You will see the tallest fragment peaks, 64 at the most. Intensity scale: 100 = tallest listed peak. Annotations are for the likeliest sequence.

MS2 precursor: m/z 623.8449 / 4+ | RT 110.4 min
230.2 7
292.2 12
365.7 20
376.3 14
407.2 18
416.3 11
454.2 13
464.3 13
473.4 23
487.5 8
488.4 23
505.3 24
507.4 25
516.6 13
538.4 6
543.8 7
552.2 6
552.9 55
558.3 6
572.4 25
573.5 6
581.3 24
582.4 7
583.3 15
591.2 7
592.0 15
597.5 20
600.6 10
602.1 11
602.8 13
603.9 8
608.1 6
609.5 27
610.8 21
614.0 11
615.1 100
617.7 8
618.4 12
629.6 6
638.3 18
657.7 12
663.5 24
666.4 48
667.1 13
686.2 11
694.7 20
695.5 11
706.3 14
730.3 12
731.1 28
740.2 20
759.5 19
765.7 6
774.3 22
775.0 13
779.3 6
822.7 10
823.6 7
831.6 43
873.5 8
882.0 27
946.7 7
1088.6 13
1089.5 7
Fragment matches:
376.3	y1
505.3	y2
618.4	y3
552.9	y5++
609.5	y6++
666.4	y7++
731.1	y8++
831.6	y10++
882.0	y11++
1088.6	y14++
454.2	b2
583.3	b3
292.2	b3++
730.3	b4
365.7	b4++
416.3	b5++
473.4	b6++
581.3	b8++
638.3	b9++
694.7	b10++
759.5	b11++
765.7	y9-H2O++
946.7	y12-H2O++
572.4	b8-H2O++
488.4	y4++ or y2-NH3
Rank 1: [+229.1629]-SHEFTNSENLEK[+229.1629]LEK[+229.1629]
Confidence: secure, 99%
PTMs: a TMT 6/10/11-plex tag on the N-terminus, a TMT 6/10/11-plex tag on K12 and a TMT 6/10/11-plex tag on K15; Elemental formula: C101[13C]12H181N24[15N]3O35; Theoretical neutral mass: 2491.3527 Da; Mass error: -0.9 ppm; Share of listed intensity explained: 50%; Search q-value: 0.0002; Source protein: Protein mono-ADP-ribosyltransferase PARP12 (Parp12, A6IET7); Position in protein: 204-218; Species: Rattus norvegicus

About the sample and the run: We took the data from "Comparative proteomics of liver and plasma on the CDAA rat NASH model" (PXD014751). Organism of origin: Rattus norvegicus. Experimental condition: strain: Han Wistar (RjHan:WI); time: 12 weeks on diet; diet: CDAA and CSAA animals mixed in one TMT plex. Protein digestion was performed with trypsin. The peptide ions were fragmented by CID; the mass spectrometer was Orbitrap Fusion Lumos. Low-resolution MS/MS; allow 0.5 m/z on fragment masses.